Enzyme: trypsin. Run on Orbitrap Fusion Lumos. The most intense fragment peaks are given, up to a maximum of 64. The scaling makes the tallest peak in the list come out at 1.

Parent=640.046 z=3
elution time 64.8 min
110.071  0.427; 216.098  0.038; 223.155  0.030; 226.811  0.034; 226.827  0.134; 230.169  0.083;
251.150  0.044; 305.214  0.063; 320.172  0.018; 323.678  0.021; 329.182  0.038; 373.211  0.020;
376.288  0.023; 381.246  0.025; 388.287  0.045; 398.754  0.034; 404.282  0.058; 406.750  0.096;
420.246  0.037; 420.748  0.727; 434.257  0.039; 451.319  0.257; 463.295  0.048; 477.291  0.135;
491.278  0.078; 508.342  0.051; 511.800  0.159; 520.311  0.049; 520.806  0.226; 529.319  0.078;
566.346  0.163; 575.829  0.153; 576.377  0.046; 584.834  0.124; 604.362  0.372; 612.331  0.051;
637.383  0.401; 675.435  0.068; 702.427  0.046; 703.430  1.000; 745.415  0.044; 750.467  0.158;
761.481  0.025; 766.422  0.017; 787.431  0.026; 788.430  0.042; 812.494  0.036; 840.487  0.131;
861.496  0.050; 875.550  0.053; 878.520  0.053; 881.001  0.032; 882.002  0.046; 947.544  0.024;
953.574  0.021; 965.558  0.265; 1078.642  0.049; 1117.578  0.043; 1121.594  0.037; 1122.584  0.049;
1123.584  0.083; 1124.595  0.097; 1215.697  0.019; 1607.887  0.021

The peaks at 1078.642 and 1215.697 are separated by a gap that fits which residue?
The residue mass of histidine (H) is 137.059, which matches the gap of 137.055.

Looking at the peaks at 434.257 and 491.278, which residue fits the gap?
The peaks are 57.021 apart, matching glycine (G) with residue mass 57.021.

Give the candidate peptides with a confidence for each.
* (tmtpro)-EGLVHISQIADK(tmtpro): 0.99

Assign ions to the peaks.
b(4) 703.43 | b(5)^2 420.75 | imm(H) 110.07 | y(3) 637.38 | b(3) 604.36 | y(6) 965.56 | y(1) 451.32 | b(7)^2 520.81 | y(2) 566.35 | b(7)-H2O^2 511.80 | y(4) 750.47 | b(8)-H2O^2 575.83 | b(6)^2 477.29 | b(5) 840.49 | b(8)^2 584.83 | b(2) 491.28 | a(4) 675.44 | tag ion 305.21 | y(5) 878.52 | y(5)-NH3 861.50 | y(7) 1078.64 | internal HI 251.15 | b(1) 434.26 | internal ISQ 329.18 | internal SQ 216.10 | a(5) 812.49 | internal HI-CO 223.16 | y(6)-H2O 947.54 | b(6) 953.57 | y(8) 1215.70

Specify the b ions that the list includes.
b1, b2, b3, b4, b5, b6, b7 and b8.

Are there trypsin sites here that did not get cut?
None.